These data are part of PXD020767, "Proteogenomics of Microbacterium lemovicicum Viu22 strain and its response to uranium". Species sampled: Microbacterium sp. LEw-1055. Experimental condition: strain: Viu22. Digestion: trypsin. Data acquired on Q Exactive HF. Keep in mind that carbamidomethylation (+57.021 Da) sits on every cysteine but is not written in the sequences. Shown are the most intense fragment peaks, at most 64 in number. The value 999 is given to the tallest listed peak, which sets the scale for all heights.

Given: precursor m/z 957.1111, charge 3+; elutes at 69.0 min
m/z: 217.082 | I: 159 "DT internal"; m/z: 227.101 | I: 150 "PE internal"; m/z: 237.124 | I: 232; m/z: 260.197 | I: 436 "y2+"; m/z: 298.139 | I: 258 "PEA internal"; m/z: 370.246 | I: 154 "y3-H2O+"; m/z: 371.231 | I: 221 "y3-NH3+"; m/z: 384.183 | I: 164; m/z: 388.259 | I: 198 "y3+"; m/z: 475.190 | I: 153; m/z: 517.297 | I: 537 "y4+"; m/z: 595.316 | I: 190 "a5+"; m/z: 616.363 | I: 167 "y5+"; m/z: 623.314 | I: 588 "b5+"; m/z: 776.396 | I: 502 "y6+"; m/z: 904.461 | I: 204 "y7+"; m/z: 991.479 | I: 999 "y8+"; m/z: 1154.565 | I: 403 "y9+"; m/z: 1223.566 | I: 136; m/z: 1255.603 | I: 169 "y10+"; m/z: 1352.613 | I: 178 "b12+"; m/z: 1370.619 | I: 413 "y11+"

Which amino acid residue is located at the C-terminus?
Lysine, K.

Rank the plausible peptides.
IKDEHPEATTTEFDTYSQCVEQLK
Estimated confidence: very high, 99%